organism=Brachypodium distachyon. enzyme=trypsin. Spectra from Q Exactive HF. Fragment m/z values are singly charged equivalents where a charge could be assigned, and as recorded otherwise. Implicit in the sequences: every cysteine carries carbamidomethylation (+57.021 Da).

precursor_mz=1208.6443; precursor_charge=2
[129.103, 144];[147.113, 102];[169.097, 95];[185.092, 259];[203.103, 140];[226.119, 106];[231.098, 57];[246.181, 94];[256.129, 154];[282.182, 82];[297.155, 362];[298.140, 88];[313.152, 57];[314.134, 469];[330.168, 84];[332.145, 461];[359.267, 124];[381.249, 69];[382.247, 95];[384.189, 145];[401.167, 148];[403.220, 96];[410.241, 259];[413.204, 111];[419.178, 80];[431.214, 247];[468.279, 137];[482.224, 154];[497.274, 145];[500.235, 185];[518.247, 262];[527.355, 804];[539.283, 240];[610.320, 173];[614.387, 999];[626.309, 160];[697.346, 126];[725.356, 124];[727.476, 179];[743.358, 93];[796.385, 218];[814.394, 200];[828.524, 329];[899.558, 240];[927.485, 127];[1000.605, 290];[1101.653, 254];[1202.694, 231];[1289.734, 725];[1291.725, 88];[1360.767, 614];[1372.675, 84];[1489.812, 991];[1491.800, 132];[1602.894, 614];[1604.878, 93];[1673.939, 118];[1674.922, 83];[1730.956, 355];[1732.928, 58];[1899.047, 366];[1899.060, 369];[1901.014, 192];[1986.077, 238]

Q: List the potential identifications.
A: TTEVSPAGAIEASTTTATISPALVK
Certainty: very strong

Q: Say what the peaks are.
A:
* 614.39 = y6
* 1489.81 = y15
* 527.36 = y5
* 1289.73 = y13
* 1360.77 = y14
* 1602.89 = y16
* 314.13 = b3-18
* 332.15 = b3
* 1899.05 = y20
* 297.16 = internal PAGA
* 1730.96 = y18
* 828.52 = y8
* 1000.61 = y10
* 518.25 = b5
* 410.24 = internal PAGAI
* 185.09 = b2-18
* 1101.65 = y11
* 431.21 = b4
* 899.56 = y9
* 539.28 = internal PAGAIE
* 1986.08 = y21
* 1202.69 = y12
* 796.39 = b9-18
* 814.39 = b9
* 500.24 = b5-18
* 727.48 = y7
* 256.13 = internal SPA
* 129.10 = y1-18
* 203.10 = b2
* 927.49 = b10
* 359.27 = y3
* 1673.94 = y17
* 413.20 = b4-18
* 226.12 = internal PAG
* 147.11 = y1
* 403.22 = a4
* 169.10 = internal PA
* 246.18 = y2
* 743.36 = b8
* 330.17 = internal TEV
* 282.18 = internal PAL
* 381.25 = internal PALV
* 313.15 = internal SPAG
* 231.10 = internal TE